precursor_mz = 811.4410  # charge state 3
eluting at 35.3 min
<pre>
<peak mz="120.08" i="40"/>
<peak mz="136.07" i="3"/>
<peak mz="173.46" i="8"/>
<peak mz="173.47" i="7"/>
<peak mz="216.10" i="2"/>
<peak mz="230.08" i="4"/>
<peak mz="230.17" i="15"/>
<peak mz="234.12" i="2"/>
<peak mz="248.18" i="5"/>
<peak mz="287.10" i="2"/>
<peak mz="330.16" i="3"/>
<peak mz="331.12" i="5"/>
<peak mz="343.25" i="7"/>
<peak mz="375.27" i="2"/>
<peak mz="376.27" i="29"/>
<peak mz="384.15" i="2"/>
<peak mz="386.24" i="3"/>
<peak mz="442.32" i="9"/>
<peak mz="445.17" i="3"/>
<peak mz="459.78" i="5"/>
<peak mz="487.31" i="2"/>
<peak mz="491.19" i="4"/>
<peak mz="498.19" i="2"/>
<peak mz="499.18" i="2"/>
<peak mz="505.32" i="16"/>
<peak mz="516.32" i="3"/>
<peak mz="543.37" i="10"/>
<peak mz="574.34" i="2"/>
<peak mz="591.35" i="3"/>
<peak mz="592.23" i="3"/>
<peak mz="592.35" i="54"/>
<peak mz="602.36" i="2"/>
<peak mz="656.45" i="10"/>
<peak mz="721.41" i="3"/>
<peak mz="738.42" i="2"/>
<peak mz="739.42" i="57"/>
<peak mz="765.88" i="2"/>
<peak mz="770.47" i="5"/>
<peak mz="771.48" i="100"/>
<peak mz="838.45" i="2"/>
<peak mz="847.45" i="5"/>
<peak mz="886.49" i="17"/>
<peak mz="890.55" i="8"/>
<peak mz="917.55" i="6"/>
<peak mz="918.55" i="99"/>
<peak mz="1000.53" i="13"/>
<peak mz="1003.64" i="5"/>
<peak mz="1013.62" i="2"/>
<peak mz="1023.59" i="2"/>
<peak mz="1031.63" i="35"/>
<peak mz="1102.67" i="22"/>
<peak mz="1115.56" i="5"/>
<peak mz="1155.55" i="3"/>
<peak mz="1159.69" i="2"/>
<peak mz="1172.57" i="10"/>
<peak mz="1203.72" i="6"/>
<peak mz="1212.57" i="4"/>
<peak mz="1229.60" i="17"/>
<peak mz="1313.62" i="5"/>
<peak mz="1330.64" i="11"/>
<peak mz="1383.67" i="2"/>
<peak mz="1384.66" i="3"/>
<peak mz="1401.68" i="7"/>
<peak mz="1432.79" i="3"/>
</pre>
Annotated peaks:
376.27	y1+
505.32	y2+
592.35	y3+
739.42	y4+
886.49	y5+
1000.53	y6+
1115.56	y7+
1172.57	y8+
1229.60	y9+
1330.64	y10+
1401.68	y11+
343.25	b1+
442.32	b2+
543.37	b3+
656.45	b4+
771.48	b5+
918.55	b6+
1031.63	b7+
1102.67	b8+
1203.72	b9+
1432.79	b12+
487.31	y2-H2O+
574.34	y3-H2O+
721.41	y4-H2O+
1155.55	y8-NH3+
1212.57	y9-NH3+
1313.62	y10-NH3+
1383.67	y11-H2O+
1384.66	y11-NH3+
1013.62	b7-H2O+
890.55	a6+
1003.64	a7+
216.10	TGG internal
230.08	DN internal
287.10	GDN internal
330.16	TLD internal
331.12	TGGD internal
120.08	imm F
230.17	tag ion
Interpretation: [TMT6plex]-IVTLDFIATGGDNFFSEK[TMT6plex]
Confidence: very high, 99%
Not ruled out: none
Modifications: a TMT 6/10/11-plex tag on the N-terminus and a TMT 6/10/11-plex tag on K18
Elemental formula: C107[13C]8H176N22[15N]2O33
Error: -1.2 ppm
Explained intensity: 88%
Backbone bonds with an ion: 17 of 17
Taxon: Chaetomium thermophilum
Measured neutral mass: 2431.301 Da
Stretches of unproven order: none

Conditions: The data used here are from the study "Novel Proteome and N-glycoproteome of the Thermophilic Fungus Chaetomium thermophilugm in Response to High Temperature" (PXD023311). Sample species: Thermochaetoides thermophila. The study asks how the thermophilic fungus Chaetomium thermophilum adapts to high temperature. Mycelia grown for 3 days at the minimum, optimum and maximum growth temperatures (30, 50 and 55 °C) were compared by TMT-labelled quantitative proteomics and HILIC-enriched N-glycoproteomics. Proteins were cut into peptides with trypsin. Fragment spectra were generated by HCD and measured on Q Exactive Plus.